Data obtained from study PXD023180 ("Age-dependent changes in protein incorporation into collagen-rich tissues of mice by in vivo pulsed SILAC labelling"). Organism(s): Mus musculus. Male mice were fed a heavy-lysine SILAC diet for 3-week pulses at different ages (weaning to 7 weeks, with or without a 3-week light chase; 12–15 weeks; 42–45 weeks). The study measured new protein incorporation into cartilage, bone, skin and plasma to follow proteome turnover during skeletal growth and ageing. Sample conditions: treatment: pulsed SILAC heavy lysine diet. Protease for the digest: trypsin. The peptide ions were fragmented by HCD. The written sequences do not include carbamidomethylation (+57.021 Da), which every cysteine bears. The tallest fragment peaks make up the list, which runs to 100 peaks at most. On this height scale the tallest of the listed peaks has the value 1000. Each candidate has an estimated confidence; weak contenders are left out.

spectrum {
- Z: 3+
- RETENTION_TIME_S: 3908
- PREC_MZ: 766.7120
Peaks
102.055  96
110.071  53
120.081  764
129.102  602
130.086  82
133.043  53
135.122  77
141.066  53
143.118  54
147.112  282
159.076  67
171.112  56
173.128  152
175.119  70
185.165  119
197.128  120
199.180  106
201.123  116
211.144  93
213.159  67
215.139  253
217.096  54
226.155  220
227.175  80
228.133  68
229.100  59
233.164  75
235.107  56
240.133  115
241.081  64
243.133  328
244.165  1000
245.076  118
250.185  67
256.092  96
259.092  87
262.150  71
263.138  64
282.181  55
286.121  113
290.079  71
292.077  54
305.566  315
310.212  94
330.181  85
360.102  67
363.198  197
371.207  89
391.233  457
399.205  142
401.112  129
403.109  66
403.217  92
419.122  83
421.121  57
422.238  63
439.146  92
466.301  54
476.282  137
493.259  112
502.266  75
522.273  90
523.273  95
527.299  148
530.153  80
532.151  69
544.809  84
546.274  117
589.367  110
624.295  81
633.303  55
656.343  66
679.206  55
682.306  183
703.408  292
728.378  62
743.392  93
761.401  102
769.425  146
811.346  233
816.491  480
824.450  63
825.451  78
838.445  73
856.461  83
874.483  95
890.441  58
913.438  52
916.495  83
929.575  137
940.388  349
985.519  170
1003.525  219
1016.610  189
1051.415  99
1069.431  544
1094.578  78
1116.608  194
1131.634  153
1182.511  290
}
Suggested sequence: IEKPMGIFSILEEECMFPK
Conf.: secure, 99%
Modifications: only the fixed ones; Precursor mass error: -0.2 ppm; Share of listed intensity explained: 62%; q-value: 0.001; Termini: one end was not made by the enzyme
Matched peaks: 102.055 -> Imm-E; 120.081 -> Imm-F; 129.102 -> y1-H2O; 130.086 -> y1-NH3; 133.043 -> Imm-C(cam); 143.118 -> internal GI-CO; 147.112 -> y1; 171.112 -> internal GI; 173.128 -> internal SI-CO; 199.180 -> internal IL-CO; 201.123 -> internal SI; 215.139 -> a2; 217.096 -> internal FS-H2O; 226.155 -> y2-H2O; 227.175 -> internal IL; 229.100 -> internal PM; 235.107 -> internal FS; 241.081 -> internal EE-H2O; 243.133 -> b2; 244.165 -> y2; 259.092 -> internal EE; 286.121 -> internal PMG; 290.079 -> internal EC; 292.077 -> internal CM; 391.233 -> y3; 399.205 -> internal PMGI; 401.112 -> internal EEC-H2O; 403.109 -> internal ECM-H2O; 419.122 -> internal EEC; 421.121 -> internal ECM; 439.146 -> internal CMF; 493.259 -> b9-H2O 2+; 502.266 -> b9 2+; 522.273 -> y4; 546.274 -> internal PMGIF; 633.303 -> internal PMGIFS; 656.343 -> b6; 682.306 -> y5; 769.425 -> b7; 811.346 -> y6; 916.495 -> b8; 940.388 -> y7; 985.519 -> b9-H2O; 1003.525 -> b9; 1051.415 -> y8-H2O; 1069.431 -> y8; 1116.608 -> b10; 1182.511 -> y9